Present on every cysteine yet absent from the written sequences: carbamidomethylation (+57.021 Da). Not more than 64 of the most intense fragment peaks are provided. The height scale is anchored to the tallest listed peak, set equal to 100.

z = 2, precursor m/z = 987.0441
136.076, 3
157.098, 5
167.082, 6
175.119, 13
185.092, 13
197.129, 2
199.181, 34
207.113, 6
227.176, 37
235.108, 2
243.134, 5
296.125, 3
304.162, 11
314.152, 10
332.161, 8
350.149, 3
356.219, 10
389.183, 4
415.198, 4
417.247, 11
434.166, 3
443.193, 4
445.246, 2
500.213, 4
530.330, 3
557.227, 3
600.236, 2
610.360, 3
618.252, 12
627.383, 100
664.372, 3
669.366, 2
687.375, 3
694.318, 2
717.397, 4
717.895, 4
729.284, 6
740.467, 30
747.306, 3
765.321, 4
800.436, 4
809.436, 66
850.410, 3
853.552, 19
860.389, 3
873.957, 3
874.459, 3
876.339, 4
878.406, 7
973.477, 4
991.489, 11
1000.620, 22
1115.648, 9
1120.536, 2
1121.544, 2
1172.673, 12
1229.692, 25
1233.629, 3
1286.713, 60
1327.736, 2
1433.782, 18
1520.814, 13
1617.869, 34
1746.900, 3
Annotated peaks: y1 +R at 175.119; y2 +E at 304.162; y3 +I at 417.247; y4 +I at 530.330; y5 +P at 627.383; y6 +L at 740.467; y7 +L at 853.552; y8 +F at 1000.620; y9 +D at 1115.648; y10 +G at 1172.673; y11 +G at 1229.692; y12 +G at 1286.713; y13 +F at 1433.782; y13²⁺ at 717.397; y14 +S at 1520.814; y15 +P at 1617.869; y15²⁺ at 809.436; y16 +E at 1746.900; y16²⁺ at 873.957; b2 +LL at 227.176; b3 +E at 356.219; b6 +PSF at 687.375; b11 at 1120.536; b12 +L at 1233.629; y5-NH3 at 610.360; y15-H2O²⁺ at 800.436; b6-H2O at 669.366; a2 at 199.181; int PS-CO at 157.098; int PS-H2O at 167.082; int PS at 185.092; int SF-CO at 207.113; int SF at 235.108; int LE at 243.134; int PSF-H2O at 314.152; int PSF at 332.161; int PSFG at 389.183; y13²⁺ iso1 at 717.895; y16²⁺ iso1 at 874.459; b11 iso1 at 1121.544
ID: LLEPSFGGGDFLLPIIER 0.99
Mods: none
Calculated mass: 1972.0670 Da
Precursor error: +3.4 ppm
Matched intensity: 87%
Bonds covered: 16 of 17
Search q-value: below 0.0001
Protein match: site-specific DNA-methyltransferase (adenine-specific) (GPY51_00915, A0A6L9JL74)
Residues: 73-90
Species: Photorhabdus laumondii
Order not fixed by the main ion series: none

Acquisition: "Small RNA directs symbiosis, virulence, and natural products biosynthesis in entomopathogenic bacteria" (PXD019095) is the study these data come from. Taxonomy: Photorhabdus laumondii. Cell pellets lysed in deoxycholate buffer, reduced with TCEP, alkylated with chloroacetamide, trypsin digested, desalted on C18 spin columns; nanoLC C18 30 min gradient on Q Exactive Plus, label-free quantification. The digesting enzyme was trypsin.